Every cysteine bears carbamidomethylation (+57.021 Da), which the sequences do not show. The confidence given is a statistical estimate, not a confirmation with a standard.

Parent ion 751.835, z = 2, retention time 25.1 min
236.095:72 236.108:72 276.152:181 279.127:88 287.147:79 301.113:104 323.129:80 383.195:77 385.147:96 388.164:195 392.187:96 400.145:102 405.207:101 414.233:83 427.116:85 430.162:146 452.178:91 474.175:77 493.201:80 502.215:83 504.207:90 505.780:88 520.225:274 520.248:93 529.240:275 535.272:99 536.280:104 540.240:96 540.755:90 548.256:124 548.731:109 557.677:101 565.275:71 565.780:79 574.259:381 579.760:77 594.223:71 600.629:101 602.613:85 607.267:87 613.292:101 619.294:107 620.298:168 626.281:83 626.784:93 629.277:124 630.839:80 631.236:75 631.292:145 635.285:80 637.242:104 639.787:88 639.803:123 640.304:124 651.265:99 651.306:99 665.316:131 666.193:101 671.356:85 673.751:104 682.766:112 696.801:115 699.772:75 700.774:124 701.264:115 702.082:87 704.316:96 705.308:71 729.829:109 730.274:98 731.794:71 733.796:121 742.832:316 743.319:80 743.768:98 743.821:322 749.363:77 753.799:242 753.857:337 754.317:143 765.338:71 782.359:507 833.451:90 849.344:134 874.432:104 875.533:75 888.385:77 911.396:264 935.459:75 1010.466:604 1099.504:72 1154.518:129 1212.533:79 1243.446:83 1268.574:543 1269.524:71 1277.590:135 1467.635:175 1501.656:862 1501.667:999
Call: SFNGSVEYVDEEK
How sure: very strong
PTMs: none; Elemental formula: C65H95N15O26; Monoisotopic mass: 1501.6573 Da; Matched intensity: 28%; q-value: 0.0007; Protein: Transcription termination/antitermination protein NusG (nusG, A0A0H3CCY8); Taxon: Caulobacter vibrioides; Precursor neutral mass: 1501.655 Da; Order taken from the database: S1-F2, G4-S5, D10-E11, E12-K13
Assigned peaks: 276.152 = y2+, 388.164 = b4-H2O+, 493.201 = b5+, 502.215 = y4-H2O+, 520.225 = y4+, 540.240 = y9-H2O++, 574.259 = b6-H2O+, 619.294 = y5+, 626.281 = y11-NH3++, 626.784 = y11-NH3++ 13C, 742.832 = precursor-H2O++, 743.319 = precursor-NH3++, 765.338 = y6-NH3+, 782.359 = y6+, 911.396 = y7+, 1010.466 = y8+, 1154.518 = y10+, 1268.574 = y11+

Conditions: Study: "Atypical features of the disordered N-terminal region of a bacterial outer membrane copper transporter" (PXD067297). Organism(s): Caulobacter vibrioides NA1000. Experimental condition: strain: NA1000; medium: PYE. The proteins underwent trypsin digestion. Tandem mass spectra were obtained on timsTOF Pro.